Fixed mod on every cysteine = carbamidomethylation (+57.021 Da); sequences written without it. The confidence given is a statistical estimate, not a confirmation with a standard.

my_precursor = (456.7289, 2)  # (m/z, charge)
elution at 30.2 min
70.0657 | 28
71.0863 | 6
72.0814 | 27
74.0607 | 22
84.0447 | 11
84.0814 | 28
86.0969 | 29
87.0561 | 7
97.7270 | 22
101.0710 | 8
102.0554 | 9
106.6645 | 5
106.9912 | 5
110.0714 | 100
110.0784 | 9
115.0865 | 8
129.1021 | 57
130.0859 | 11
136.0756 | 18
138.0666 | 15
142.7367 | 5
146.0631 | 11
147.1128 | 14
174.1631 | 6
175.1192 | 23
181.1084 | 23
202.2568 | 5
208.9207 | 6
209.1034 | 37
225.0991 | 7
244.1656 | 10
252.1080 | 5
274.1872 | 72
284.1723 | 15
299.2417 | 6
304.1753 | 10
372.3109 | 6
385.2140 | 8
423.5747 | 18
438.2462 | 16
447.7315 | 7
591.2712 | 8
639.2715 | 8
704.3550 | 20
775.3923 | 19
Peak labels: 175.1192 [y1 +R], 274.1872 [y2 +V], 591.2712 [y5 +SDD], 704.3550 [y6 +L], 775.3923 [y7 +A], 209.1034 [b2 +HA], 639.2715 [b6], 304.1753 [b3-H2O], 181.1084 [a2], 72.0814 [imm V], 86.0969 [imm L/I], 110.0714 [imm H]
Sequence: HALSDDVR
Probability: 99%
Modified residues: none; Molecular formula: C37H61N13O14; Theoretical neutral mass: 911.4461 Da; Share of listed intensity explained: 47%; Cleavages seen: 5 of 7; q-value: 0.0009; Taxon: Drosophila melanogaster; Neutral mass: 911.443 Da; Residues whose order the peaks leave open: S4-D6

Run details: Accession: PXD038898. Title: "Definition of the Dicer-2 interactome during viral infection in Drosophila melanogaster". The sample derives from Drosophila melanogaster. Conditions of this sample: material: whole adult flies; extract: anti-GFP immunoprecipitate. Protease for the digest: trypsin. The measurements were made on Q Exactive.